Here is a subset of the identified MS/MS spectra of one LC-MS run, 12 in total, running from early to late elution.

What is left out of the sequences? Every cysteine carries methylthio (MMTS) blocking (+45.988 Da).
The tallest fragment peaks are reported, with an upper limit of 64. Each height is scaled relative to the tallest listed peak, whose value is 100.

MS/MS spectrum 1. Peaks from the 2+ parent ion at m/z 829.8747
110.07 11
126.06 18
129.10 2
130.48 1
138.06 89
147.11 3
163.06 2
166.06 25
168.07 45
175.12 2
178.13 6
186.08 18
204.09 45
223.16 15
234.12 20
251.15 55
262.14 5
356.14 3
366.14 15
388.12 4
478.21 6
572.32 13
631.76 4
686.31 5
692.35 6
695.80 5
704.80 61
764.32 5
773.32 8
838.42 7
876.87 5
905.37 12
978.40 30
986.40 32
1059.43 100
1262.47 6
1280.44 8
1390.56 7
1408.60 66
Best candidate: LHPEEHTEHASEDK [0.90]
Mods: none
Molecular formula: C69H103N21O27
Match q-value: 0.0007
Annotation: 110.07 Imm-H; 129.10 y1-H2O; 147.11 y1; 223.16 a2; 251.15 b2; 262.14 y2; 356.14 int(PEE); 478.21 y4; 686.31 y6; 695.80 y12-H2O++; 704.80 y12++; 764.32 y13-H2O++; 1408.60 y12

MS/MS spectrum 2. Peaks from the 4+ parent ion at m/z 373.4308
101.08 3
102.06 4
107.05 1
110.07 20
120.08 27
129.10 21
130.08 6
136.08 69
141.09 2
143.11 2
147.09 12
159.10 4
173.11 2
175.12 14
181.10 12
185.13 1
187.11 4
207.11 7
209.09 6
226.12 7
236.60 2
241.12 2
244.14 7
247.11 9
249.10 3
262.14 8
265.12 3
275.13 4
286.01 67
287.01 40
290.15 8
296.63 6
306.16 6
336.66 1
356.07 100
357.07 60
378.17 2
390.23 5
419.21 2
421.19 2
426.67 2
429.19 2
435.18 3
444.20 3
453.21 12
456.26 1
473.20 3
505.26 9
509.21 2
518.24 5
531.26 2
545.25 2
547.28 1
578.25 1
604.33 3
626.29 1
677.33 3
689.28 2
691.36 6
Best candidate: YQHHSFSVDKDK [0.99]
Mods: none
Molecular formula: C66H95N19O21
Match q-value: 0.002
Annotation: 110.07 Imm-H; 120.08 Imm-F; 136.08 Imm-Y; 187.11 y3-NH3++; 262.14 y2; 390.23 y3; 429.19 b3; 435.18 b7-H2O++; 444.20 b7++; 505.26 y4; 604.33 y5; 691.36 y6

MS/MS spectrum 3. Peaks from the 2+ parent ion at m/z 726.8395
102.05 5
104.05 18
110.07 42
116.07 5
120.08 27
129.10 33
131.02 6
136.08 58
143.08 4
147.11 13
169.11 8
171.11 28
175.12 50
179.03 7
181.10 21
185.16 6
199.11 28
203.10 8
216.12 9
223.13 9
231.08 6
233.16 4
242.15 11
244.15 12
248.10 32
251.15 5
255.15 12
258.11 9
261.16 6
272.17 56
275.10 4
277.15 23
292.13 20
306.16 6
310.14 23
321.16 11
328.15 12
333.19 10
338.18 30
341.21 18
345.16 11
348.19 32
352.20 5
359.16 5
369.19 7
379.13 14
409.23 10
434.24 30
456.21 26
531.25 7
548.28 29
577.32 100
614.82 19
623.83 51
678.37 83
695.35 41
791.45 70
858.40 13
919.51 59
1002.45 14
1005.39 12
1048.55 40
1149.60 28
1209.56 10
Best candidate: GCPTEQLTPAHPR [0.99]
Mods: only the fixed ones
Molecular formula: C60H97N19O19S2
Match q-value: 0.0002
Annotation: 110.07 Imm-H; 171.11 int(PT-CO); 175.12 y1; 179.03 a2; 181.10 int(PT-H2O); 199.11 int(PT); 242.15 int(QL); 255.15 y2-NH3; 258.11 int(EQ); 272.17 y2; 306.16 int(PAH); 310.14 int(PTE-H2O); 328.15 int(PTE); 359.16 int(TEQ); 409.23 y3; 456.21 int(PTEQ); 577.32 y5; 614.82 y11-H2O++; 623.83 y11++; 678.37 y6; 791.45 y7; 919.51 y8; 1048.55 y9; 1149.60 y10

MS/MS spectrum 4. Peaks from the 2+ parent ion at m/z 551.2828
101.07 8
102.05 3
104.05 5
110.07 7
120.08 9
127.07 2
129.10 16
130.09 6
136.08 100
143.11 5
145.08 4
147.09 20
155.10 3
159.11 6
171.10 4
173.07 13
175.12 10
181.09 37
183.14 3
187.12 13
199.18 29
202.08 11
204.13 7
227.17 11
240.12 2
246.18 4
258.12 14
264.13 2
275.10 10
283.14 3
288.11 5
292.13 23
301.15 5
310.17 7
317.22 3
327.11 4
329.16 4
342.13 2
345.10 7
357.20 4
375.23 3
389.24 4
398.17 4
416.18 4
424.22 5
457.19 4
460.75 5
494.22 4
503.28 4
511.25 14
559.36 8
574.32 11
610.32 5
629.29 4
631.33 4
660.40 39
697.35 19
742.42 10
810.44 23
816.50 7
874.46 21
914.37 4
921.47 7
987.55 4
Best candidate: YQLSVSNYK [0.99]
Mods: none
Molecular formula: C50H76N12O16
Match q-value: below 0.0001
Annotation: 130.09 y1-NH3; 136.08 Imm-Y; 264.13 a2; 275.10 b2-NH3; 283.14 int(VSN-H2O); 292.13 b2; 301.15 int(VSN); 310.17 y2; 424.22 y3; 460.75 y8-H2O++; 494.22 y4-NH3; 511.25 y4; 610.32 y5; 697.35 y6; 810.44 y7; 921.47 y8-NH3

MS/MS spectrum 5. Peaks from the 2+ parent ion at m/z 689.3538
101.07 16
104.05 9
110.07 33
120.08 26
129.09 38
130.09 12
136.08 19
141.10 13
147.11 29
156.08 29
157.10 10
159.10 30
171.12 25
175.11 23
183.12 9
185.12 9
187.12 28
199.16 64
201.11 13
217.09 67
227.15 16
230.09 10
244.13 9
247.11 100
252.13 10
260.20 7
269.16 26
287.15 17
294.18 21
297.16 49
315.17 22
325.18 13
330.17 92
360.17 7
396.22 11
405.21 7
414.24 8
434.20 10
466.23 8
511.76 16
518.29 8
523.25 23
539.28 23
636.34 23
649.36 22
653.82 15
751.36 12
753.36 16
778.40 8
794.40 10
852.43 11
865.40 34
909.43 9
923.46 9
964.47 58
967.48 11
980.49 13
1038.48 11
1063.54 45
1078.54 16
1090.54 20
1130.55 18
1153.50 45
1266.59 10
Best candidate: GASVVVNDLGGDFK [0.99]
Mods: none
Molecular formula: C60H96N16O21
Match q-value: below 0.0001
Annotation: 101.07 a2; 120.08 Imm-F; 130.09 y1-NH3; 147.11 y1; 294.18 y2; 297.16 b4-H2O; 315.17 b4; 396.22 b5-H2O; 414.24 b5; 466.23 y4; 523.25 y5; 636.34 y6; 751.36 y7; 865.40 y8; 964.47 y9; 1063.54 y10
Apparently also in the isolation window: EPAPGAVTCGSVLK, 2+, precursor 687.84. Ions: 260.20 y2; 753.36 y7; 852.43 y8; 923.46 y9; 980.49 y10

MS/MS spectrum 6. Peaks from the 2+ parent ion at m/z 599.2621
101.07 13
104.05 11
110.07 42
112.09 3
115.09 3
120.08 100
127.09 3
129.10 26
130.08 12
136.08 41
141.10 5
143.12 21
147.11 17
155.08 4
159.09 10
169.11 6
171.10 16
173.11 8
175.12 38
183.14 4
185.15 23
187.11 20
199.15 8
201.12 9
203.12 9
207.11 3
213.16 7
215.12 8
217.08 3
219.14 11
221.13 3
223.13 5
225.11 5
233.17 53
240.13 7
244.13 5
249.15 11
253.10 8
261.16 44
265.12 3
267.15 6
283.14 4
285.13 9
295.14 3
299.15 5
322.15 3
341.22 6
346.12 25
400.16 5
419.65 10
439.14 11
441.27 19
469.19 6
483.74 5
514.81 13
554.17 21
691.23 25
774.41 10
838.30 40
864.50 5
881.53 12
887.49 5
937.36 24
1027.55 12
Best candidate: FLVFHDCDR [0.99]
Mods: only the fixed ones
Molecular formula: C53H76N14O14S2
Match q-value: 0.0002
Annotation: 110.07 Imm-H; 112.09 Imm-R-NH3; 120.08 Imm-F; 213.16 int(LV); 233.17 a2; 261.16 b2; 285.13 int(FH); 346.12 y5++; 400.16 int(FHD); 419.65 y6++; 439.14 y3; 469.19 y7++; 554.17 y4; 691.23 y5; 838.30 y6; 937.36 y7

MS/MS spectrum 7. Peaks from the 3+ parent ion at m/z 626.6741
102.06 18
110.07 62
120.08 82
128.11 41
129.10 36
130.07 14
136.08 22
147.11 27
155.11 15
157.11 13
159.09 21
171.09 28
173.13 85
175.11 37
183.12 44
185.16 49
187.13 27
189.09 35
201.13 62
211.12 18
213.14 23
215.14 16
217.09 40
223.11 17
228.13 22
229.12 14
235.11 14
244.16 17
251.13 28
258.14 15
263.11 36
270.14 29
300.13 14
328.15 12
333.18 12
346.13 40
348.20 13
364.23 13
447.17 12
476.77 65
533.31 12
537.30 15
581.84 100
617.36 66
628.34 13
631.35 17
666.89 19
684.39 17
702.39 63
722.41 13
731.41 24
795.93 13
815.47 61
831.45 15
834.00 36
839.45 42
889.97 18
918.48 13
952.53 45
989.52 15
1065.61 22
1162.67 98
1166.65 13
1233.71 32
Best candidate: VTSEEVAPLHLANLAGTR [0.99]
Mods: none
Molecular formula: C81H136N24O27
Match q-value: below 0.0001
Annotation: 102.06 Imm-E; 110.07 Imm-H; 130.07 y2-NH3++; 173.13 a2; 189.09 int(TS); 201.13 b2; 229.12 int(EV); 270.14 b3-H2O; 333.18 y3; 346.13 int(SEE); 364.23 int(LHL); 447.17 int(TSEE); 476.77 y9++; 533.31 y10++; 581.84 y11++; 617.36 y12++; 631.35 y6; 666.89 y13++; 702.39 y7; 722.41 y14-H2O++; 731.41 y14++; 795.93 y15++; 815.47 y8; 839.45 y16++; 889.97 y17++; 952.53 y9; 1065.61 y10; 1162.67 y11; 1233.71 y12

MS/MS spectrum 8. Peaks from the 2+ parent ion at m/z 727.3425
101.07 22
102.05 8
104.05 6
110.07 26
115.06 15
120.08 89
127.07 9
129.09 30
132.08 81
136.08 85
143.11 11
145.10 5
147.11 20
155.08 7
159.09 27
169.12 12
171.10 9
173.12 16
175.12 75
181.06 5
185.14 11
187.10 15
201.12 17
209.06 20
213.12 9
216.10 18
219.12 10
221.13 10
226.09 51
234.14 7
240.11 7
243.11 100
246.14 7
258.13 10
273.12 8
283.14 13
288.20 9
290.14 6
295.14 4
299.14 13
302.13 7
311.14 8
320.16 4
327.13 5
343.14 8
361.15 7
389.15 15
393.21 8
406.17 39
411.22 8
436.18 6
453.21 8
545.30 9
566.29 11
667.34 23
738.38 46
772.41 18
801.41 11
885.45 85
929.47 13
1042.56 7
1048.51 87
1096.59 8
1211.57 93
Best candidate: NQYYFATLYDR [0.99]
Mods: none
Molecular formula: C68H92N16O20
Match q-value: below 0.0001
Annotation: 101.07 Imm-Q; 120.08 Imm-F; 136.08 Imm-Y; 175.12 y1; 226.09 b2-NH3; 243.11 b2; 273.12 y2-NH3; 283.14 int(YF-CO); 290.14 y2; 311.14 int(YF); 320.16 int(FAT); 327.13 int(YY); 389.15 b3-NH3; 406.17 b3; 436.18 y3-NH3; 453.21 y3; 566.29 y4; 667.34 y5; 738.38 y6; 885.45 y7; 1048.51 y8; 1211.57 y9

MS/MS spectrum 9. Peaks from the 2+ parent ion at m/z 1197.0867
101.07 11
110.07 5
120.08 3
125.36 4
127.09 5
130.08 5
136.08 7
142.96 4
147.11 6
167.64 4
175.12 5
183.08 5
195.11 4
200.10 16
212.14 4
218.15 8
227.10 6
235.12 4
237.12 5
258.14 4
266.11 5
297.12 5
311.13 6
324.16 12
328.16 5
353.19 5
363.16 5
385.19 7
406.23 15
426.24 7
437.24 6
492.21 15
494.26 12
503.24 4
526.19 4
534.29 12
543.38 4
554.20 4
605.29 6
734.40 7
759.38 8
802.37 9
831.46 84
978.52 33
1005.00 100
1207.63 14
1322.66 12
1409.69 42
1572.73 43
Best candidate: AQQGPPEIYSDTQFPSLQSTAK [0.99]
Mods: none
Molecular formula: C105H161N27O37
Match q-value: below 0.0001
Annotation: 101.07 Imm-Q; 120.08 Imm-F; 130.08 y1-NH3; 136.08 Imm-Y; 147.11 y1; 183.08 b2-NH3; 195.11 int(PP); 200.10 b2; 218.15 y2; 227.10 int(PE); 311.13 b3-NH3; 324.16 int(PPE); 328.16 b3; 385.19 b4; 406.23 y4; 426.24 int(PSLQ); 437.24 int(PPEI); 492.21 int(DTQF); 534.29 y5; 734.40 y7; 831.46 y8; 978.52 y9; 1005.00 y18++; 1207.63 y11; 1322.66 y12; 1409.69 y13; 1572.73 y14

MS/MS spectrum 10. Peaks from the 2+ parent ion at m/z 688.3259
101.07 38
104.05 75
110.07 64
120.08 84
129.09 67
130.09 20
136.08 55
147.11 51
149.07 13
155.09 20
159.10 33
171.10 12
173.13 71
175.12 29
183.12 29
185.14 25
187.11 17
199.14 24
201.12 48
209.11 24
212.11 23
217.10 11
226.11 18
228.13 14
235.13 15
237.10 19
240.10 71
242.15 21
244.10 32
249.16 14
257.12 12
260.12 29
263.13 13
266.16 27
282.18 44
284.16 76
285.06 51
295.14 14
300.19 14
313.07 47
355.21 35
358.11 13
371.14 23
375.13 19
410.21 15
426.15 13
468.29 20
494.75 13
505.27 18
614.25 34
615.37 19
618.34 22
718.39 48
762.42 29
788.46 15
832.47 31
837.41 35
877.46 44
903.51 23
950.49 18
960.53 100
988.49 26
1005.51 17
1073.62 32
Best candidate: CYLLFANQTEK [0.98]
Mods: only the fixed ones
Molecular formula: C61H94N14O18S2
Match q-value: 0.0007
Annotation: 101.07 Imm-Q; 120.08 Imm-F; 130.09 y1-NH3; 136.08 Imm-Y; 147.11 y1; 313.07 b2; 410.21 y7-H2O++; 426.15 b3; 505.27 y4; 837.41 y7; 950.49 y8

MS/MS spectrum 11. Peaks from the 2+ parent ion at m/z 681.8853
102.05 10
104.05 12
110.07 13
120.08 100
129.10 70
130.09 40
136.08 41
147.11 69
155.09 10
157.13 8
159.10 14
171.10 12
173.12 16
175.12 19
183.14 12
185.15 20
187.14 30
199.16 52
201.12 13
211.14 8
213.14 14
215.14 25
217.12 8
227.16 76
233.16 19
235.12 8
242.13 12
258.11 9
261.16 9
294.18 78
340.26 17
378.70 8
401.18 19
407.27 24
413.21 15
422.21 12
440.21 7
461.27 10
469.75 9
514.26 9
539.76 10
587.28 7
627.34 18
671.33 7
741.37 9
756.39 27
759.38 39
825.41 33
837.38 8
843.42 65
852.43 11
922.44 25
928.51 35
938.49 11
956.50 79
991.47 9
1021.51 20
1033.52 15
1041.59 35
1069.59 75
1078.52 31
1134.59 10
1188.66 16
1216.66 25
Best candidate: REDILESILFK [0.99]
Mods: none
Molecular formula: C62H103N15O19
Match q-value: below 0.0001
Annotation: 120.08 Imm-F; 130.09 y1-NH3; 147.11 y1; 261.16 int(LF); 294.18 y2; 378.70 b6++; 401.18 b3; 407.27 y3; 413.21 b7-H2O++; 422.21 b7++; 461.27 int(SILF); 469.75 b8-H2O++; 514.26 b4; 627.34 b5; 756.39 b6; 825.41 b7-H2O; 843.42 b7; 928.51 a8; 938.49 b8-H2O; 956.50 b8; 1041.59 a9; 1069.59 b9; 1188.66 y10-H2O; 1216.66 b10

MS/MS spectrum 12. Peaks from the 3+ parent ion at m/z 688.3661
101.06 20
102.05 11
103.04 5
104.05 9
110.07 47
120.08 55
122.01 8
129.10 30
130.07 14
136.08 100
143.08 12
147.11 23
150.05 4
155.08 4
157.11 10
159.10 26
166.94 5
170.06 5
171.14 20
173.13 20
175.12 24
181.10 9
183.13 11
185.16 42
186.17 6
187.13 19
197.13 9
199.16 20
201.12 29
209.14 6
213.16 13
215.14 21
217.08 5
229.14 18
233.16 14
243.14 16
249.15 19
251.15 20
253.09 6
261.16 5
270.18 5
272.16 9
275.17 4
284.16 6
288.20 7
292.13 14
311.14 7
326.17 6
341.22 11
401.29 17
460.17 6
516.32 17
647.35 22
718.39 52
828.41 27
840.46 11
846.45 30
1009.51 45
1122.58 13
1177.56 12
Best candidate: VIGVDQSEIIYQAMDIIR [0.99]
Mods: none
Molecular formula: C91H151N23O29S
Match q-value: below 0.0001
Annotation: 102.05 Imm-E; 104.05 Imm-M; 136.08 Imm-Y; 175.12 y1; 213.16 b2; 270.18 b3; 288.20 y2; 401.29 y3; 460.17 int(DQSE); 516.32 y4; 647.35 y5; 718.39 y6; 828.41 b8; 846.45 y7; 1009.51 y8; 1122.58 y9

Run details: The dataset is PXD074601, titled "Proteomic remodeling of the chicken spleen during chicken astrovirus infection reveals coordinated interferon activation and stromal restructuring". The sample analysed here came from Gallus gallus. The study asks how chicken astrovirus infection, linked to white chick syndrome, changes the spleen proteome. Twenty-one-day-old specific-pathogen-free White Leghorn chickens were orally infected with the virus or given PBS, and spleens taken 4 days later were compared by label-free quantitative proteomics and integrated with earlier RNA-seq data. Sample details: strain: specific-pathogen-free White Leghorn; material: spleen; time: 4 days post-infection. Proteolysis was carried out with trypsin. Spectrometer: Q Exactive.